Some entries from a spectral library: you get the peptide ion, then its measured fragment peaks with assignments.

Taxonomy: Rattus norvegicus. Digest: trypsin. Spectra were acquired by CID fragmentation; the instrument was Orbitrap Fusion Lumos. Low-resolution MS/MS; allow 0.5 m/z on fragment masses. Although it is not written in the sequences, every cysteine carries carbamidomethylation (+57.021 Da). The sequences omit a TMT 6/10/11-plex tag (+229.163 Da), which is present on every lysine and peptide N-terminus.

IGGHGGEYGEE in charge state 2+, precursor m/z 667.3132
326.25	7	?
350.10	3	?
354.90	5	?
376.28	13	?
383.20	10	?
419.18	21	b7^2
429.02	9	?
447.58	5	?
475.27	4	?
483.48	7	?
486.70	10	?
491.29	21	?
492.22	5	?
497.23	9	y4
500.77	24	b8^2
529.28	19	b9^2
536.97	9	?
540.16	6	?
545.93	3	?
553.45	17	?
567.26	5	?
579.80	14	?
584.78	7	?
590.33	6	?
593.03	8	?
593.91	100	b10^2
601.42	14	?
602.56	5	?
604.95	6	?
609.41	5	?
617.32	4	?
631.20	8	?
634.46	4	?
635.38	5	?
641.04	4	?
644.46	9	?
645.29	4	?
646.36	4	?
647.14	4	?
649.32	9	?
650.39	50	?
651.32	20	?
652.25	4	?
655.10	11	?
656.16	97	?
657.42	4	?
658.34	60	p-H2O^2
661.27	8	?
708.36	3	b6
738.55	7	?
740.26	5	y7
754.96	23	?
765.34	15	?
766.37	5	?
803.57	4	?
837.45	20	b7
877.33	5	y8
886.88	3	?
894.41	5	?
920.40	6	?
921.41	4	?
1000.46	7	b8
1057.58	4	b9
1234.63	4	?
Match probability: 99%

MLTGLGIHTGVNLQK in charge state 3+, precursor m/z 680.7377
376.27	12	y1
444.96	15	?
494.73	5	y7^2
504.32	19	y2
526.78	20	b8^2
527.39	17	?
554.55	12	?
555.38	8	?
563.57	20	y8^2
576.52	20	?
577.31	29	b9^2
578.02	10	?
597.06	10	b10-H2O^2
605.68	7	?
606.29	10	b10^2
617.31	15	y3
618.44	5	y3 iso1
621.46	5	?
629.70	6	?
632.27	7	b4
636.37	6	?
641.49	15	?
646.40	9	b11-H2O^2
647.62	5	?
648.91	24	?
655.49	37	b11^2
660.12	13	?
662.99	10	?
665.02	8	?
666.02	7	?
667.83	17	?
668.67	6	?
669.29	31	?
671.99	10	?
674.96	100	p-H2O^3
692.18	6	?
703.53	6	?
710.59	6	?
712.59	26	b12^2
728.84	6	?
731.43	28	y4
732.48	10	y4 iso1
745.67	6	?
754.82	7	?
760.54	8	?
765.39	8	?
769.12	31	b13^2
784.31	6	?
802.42	10	b6
818.15	5	?
830.54	7	y5
831.50	5	?
833.19	16	b14^2
883.15	5	?
887.55	23	y6
888.52	19	?
889.53	9	?
915.53	22	b7
916.48	12	b7 iso1
942.21	8	?
988.61	19	y7
989.63	8	y7 iso1
1052.59	5	b8
1152.63	6	?
Match probability: 99%

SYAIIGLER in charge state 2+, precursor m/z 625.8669
376.33	19	?
417.72	14	?
457.15	15	y4-NH3
473.06	14	?
474.29	24	y4
480.33	21	b2
522.71	15	?
528.20	13	?
551.21	24	b3
554.21	12	?
563.93	12	?
575.94	21	?
578.84	12	?
580.14	14	?
582.28	18	?
584.46	14	?
587.15	35	y5
591.94	27	?
593.78	98	?
599.18	20	?
601.03	23	?
602.95	26	?
603.91	29	?
604.64	23	?
605.39	21	?
608.01	100	?
610.03	12	?
610.77	15	?
611.56	17	?
612.40	41	?
613.86	44	?
614.63	13	?
616.77	75	p-H2O^2
619.80	23	?
664.14	55	b4
674.33	18	?
680.02	25	?
684.08	16	?
685.10	15	?
694.11	12	?
700.34	17	y6
701.14	25	?
713.00	12	?
727.93	19	?
730.47	23	?
765.12	16	?
771.44	17	y7
775.71	16	?
777.36	63	b5
813.68	12	?
834.37	44	b6
859.36	29	?
860.58	18	?
872.90	34	?
934.55	39	y8
947.50	16	b7
1011.20	21	?
1021.55	33	?
1044.59	12	?
1076.49	31	b8
1077.17	13	?
1092.49	73	?
1093.42	25	?
1094.60	15	?
Match probability: 99%

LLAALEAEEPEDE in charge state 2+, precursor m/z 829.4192
342.21	3	?
434.11	9	?
471.11	4	?
489.17	52	y4
527.37	4	b3
533.18	8	?
598.25	4	?
600.26	4	y5-H2O
618.20	20	y5
627.24	4	?
648.23	4	?
698.48	4	?
701.35	8	?
704.32	3	?
705.64	3	?
711.56	7	b5
716.27	6	?
720.40	4	?
722.42	4	?
729.32	11	y6-H2O
730.31	3	y6-H2O iso1
738.50	3	?
747.38	6	y6
754.42	3	?
759.83	3	?
763.70	4	?
765.50	6	?
770.65	6	?
786.74	3	?
789.97	4	?
790.64	5	?
793.29	6	?
794.67	4	?
807.36	6	?
809.11	3	?
811.30	28	?
812.18	6	?
813.85	6	?
814.88	4	?
815.91	8	?
817.49	5	?
818.36	9	y7
820.44	7	?
840.51	12	b6
851.96	3	?
902.34	5	?
903.33	13	?
909.42	5	?
911.60	8	b7
913.72	4	?
914.91	5	?
915.97	4	?
931.57	8	?
933.30	5	?
936.11	4	?
947.38	4	y8
948.83	5	?
994.10	5	?
1001.63	4	?
1040.71	35	b8
1060.28	4	?
1064.12	3	?
1169.71	100	b9
1170.65	4	b9 iso1
Match probability: 99%